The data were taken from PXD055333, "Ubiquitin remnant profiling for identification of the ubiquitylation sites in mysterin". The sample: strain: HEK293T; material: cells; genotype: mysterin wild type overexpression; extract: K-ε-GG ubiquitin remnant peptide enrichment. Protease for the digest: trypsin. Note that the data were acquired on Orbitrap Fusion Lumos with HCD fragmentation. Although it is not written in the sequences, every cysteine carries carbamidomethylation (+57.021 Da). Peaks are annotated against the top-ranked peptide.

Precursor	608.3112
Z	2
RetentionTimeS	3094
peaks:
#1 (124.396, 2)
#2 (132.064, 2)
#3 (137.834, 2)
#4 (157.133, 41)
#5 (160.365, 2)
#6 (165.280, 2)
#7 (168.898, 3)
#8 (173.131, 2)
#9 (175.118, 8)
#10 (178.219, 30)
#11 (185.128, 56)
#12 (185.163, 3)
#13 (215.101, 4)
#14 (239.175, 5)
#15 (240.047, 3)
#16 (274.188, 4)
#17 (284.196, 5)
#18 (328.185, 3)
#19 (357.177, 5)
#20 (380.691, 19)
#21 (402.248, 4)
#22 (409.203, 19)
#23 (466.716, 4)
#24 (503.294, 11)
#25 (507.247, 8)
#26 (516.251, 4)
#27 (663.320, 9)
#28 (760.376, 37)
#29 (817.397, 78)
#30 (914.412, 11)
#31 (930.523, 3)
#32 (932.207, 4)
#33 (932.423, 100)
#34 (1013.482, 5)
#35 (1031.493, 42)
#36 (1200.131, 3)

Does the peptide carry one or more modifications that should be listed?
Negative.

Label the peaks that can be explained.
* 175.118 = y1
* 274.188 = y2
* 402.248 = y3
* 503.294 = y4
* 663.320 = y5
* 760.376 = y6
* 380.691 = y6 2+
* 817.397 = y7
* 409.203 = y7 2+
* 932.423 = y8
* 466.716 = y8 2+
* 1031.493 = y9
* 516.251 = y9 2+
* 185.128 = b2
* 284.196 = b3
* 914.412 = y8-H2O
* 1013.482 = y9-H2O
* 507.247 = y9-H2O 2+
* 157.133 = a2
* 215.101 = internal VD
* 328.185 = internal LVD

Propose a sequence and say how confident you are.
ALVDGPCTQVR
Probability correct: 0.99

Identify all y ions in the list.
y1, y2, y3, y4, y5, y6, y7, y8 and y9.

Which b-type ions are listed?
b2 and b3.

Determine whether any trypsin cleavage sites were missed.
Count: 0.